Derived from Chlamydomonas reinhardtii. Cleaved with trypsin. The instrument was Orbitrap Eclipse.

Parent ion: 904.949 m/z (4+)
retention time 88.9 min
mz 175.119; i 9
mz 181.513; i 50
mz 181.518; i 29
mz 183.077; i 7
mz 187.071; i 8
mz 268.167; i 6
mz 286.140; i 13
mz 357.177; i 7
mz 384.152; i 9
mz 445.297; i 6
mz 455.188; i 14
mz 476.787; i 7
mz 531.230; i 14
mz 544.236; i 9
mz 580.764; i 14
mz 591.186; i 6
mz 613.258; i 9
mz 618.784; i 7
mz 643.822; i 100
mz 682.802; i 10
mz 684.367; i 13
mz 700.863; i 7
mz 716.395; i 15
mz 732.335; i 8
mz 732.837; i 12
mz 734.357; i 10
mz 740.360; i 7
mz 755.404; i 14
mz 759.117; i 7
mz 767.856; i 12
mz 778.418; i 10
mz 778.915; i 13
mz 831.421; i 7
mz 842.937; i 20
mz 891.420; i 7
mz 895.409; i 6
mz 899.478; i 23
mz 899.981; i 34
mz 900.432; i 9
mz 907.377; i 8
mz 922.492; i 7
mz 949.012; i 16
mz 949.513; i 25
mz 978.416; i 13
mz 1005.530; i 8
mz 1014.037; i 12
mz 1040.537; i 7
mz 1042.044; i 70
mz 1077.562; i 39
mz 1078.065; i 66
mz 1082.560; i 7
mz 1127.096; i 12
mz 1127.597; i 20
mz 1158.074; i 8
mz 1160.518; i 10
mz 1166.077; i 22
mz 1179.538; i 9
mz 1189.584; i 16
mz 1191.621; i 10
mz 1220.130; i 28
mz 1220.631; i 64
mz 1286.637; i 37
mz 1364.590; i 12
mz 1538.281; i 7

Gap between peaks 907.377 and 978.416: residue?
Difference 71.039, in line with alanine (A) (residue mass 71.037).

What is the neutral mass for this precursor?
3615.767 Da, the result of (m/z minus 1.00728) times 4.

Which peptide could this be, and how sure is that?
  EASGGAASFEATVGEVAGEVLERLPPNFDIEAVER: very high

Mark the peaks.
175.119 [y1 +R], 716.395 [y6], 831.421 [y7 +D], 1189.584 [y10 +PNF], 1286.637 [y11 +P], 643.822 [y11^2], 778.418 [y13^2 +RL], 842.937 [y14^2 +E], 899.478 [y15^2 +L], 949.012 [y16^2 +V], 1042.044 [y18^2 +GE], 1077.562 [y19^2 +A], 1127.096 [y20^2 +V], 1191.621 [y21^2 +E], 1220.130 [y22^2 +G], 544.236 [b7], 907.377 [b10 +SFE], 978.416 [b11 +A], 1364.590 [b15], 1166.077 [b24^2], 183.077 [b2-H2O], 384.152 [b5-H2O], 455.188 [b6-H2O], 613.258 [b8-H2O], 1160.518 [b13-H2O], 187.071 [int(GE)], 286.140 [int(VGE)], 357.177 [int(GEVA)], 778.915 [y13^2 isotope], 899.981 [y15^2 isotope], 949.513 [y16^2 isotope], 1078.065 [y19^2 isotope], 1127.597 [y20^2 isotope], 1220.631 [y22^2 isotope]